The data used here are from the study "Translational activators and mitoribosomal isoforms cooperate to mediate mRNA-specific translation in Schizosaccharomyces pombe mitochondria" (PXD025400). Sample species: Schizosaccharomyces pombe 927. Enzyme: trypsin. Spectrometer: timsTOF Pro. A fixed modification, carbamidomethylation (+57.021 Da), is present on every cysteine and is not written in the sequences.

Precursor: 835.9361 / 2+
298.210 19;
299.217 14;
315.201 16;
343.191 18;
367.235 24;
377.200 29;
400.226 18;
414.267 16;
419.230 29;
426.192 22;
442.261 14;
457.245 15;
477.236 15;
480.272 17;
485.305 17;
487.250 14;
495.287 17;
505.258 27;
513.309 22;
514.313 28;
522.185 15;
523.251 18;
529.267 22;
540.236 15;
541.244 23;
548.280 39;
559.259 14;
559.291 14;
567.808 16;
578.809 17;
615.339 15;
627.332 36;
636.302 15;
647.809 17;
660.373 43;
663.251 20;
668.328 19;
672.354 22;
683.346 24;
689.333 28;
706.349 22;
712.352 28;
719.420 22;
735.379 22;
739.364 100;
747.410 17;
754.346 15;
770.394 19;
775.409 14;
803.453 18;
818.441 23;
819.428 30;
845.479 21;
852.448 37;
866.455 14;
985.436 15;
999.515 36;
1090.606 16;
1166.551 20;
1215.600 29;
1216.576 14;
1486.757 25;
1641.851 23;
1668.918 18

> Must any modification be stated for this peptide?
The answer is no.

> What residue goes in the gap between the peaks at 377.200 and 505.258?
Delta = 128.058; match: glutamine (Q) (residue mass 128.059).

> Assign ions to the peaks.
298.210 is b3, 367.235 is b4-H2O, 377.200 is y3, 477.236 is SEFL internal, 487.250 is y4-H2O, 505.258 is y4, 668.328 is y5, 672.354 is b7, 739.364 is y6, 770.394 is y14-H2O++, 819.428 is b8, 852.448 is y7, 999.515 is y8, 1215.600 is y10, 1486.757 is y13

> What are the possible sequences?
LALSASEFLAYQTEK (99%)